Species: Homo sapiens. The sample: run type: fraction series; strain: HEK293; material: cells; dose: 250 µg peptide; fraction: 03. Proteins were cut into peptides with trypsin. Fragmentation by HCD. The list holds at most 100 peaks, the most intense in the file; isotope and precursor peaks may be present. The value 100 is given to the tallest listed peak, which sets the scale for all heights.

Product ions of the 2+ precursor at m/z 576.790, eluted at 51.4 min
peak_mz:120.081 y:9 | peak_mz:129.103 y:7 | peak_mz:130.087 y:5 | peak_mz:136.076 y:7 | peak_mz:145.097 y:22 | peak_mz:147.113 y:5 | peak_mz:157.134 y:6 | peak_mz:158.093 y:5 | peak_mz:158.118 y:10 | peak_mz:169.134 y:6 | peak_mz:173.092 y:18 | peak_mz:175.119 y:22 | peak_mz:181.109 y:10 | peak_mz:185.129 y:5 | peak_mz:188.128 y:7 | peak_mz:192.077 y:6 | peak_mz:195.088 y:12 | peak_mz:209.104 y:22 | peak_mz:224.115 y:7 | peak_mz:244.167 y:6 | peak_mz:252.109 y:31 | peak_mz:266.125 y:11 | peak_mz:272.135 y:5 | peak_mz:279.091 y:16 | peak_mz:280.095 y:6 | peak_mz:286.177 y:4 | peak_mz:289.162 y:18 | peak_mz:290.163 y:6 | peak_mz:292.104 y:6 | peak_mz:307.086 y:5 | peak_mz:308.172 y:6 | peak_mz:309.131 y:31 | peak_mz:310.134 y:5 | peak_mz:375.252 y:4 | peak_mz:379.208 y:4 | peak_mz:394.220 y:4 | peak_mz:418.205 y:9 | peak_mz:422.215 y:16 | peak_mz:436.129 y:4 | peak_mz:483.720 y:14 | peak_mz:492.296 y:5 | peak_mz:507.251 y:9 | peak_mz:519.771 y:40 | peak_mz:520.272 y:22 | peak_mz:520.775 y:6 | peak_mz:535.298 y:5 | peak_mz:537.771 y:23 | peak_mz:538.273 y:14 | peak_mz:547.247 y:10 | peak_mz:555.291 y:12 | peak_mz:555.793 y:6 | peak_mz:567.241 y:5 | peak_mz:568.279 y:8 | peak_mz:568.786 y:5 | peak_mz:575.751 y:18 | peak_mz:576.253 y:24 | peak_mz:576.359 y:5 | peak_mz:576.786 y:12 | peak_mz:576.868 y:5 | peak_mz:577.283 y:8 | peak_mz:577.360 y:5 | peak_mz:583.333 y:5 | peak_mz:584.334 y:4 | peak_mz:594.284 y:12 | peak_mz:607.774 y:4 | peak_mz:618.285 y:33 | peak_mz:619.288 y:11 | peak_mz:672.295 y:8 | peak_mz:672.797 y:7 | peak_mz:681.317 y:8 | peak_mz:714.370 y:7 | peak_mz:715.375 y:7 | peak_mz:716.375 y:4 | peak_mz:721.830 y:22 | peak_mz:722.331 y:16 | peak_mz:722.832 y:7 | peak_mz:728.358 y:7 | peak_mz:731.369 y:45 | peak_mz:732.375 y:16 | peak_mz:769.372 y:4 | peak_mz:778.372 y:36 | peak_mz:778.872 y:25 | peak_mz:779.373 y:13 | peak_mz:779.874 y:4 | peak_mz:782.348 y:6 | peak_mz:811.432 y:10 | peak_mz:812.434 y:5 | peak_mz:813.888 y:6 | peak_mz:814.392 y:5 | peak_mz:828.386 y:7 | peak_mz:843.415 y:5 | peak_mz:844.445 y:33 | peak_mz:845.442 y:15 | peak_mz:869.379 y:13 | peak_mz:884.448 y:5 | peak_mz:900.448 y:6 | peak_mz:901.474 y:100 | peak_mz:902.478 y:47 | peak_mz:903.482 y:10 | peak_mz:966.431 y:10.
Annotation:
157.134: LA-CO internal
158.093: y1-NH3
175.119: y1
185.129: LA internal
195.088: HG internal
224.115: a2
252.109: b2
272.135: y2-NH3
289.162: y2
290.163: y2 M+1
308.172: HGL internal
309.131: b3
310.134: b3 M+1
394.220: a4
418.205: y3
422.215: b4
519.771: y9 2+
520.272: y9 2+ M+1
520.775: y9 2+ M+2
535.298: b5
547.247: y4
568.279: parent-NH3 2+
618.285: y5
619.288: y5 M+1
731.369: y6
732.375: y6 M+1
844.445: y7
845.442: y7 M+1
884.448: y8-NH3
901.474: y8
902.478: y8 M+1
903.482: y8 M+2
Top candidate: [+43.0058]-AHGLLAEENR
Conf.: confident
Source protein: Nuclear mitotic apparatus protein 1 (NUMA1, Q14980)
Position in protein: 1443-1452
Organism: Homo sapiens
Precursor neutral mass: 1151.565 Da
Order not fixed by the main ion series: none